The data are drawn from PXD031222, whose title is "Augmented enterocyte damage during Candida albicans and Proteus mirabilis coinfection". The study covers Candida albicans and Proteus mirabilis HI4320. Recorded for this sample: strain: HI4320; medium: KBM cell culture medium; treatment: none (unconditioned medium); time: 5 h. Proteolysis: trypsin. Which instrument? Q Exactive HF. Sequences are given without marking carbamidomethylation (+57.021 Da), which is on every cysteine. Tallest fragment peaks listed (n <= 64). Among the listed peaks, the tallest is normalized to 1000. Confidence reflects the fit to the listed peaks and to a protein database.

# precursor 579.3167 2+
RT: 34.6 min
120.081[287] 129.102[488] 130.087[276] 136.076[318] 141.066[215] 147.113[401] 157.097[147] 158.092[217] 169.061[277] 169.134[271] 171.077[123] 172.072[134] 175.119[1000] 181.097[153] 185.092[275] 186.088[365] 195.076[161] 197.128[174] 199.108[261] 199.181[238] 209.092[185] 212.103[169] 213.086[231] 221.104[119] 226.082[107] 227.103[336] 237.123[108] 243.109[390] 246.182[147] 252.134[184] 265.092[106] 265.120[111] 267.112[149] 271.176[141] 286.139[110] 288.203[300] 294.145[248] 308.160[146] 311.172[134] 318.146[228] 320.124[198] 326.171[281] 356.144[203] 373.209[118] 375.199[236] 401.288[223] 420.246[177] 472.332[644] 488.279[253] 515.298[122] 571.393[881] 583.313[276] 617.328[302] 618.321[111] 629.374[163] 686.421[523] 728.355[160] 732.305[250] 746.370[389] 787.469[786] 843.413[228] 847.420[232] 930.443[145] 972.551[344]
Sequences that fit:
#1 ANGQTDVAIIR (near certain, 99%)
Formula: C48H84N16O17
Calculated mass: 1156.6200 Da
Matched intensity: 34%
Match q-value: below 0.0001
Source protein: 2-oxoglutarate dehydrogenase E1 component (sucA, B4ESQ9)
Position in protein: 835-845
Species: Proteus mirabilis
Precursor neutral mass: 1156.619 Da
Fragment ions: 158.092 is a_2; 169.061 is b_2-NH3; 175.119 is y_1; 186.088 is b_2; 226.082 is b_3-NH3; 243.109 is b_3; 271.176 is y_2-NH3; 286.139 is DVA internal; 288.203 is y_2; 401.288 is y_3; 571.393 is y_5; 686.421 is y_6; 787.469 is y_7; 972.551 is y_9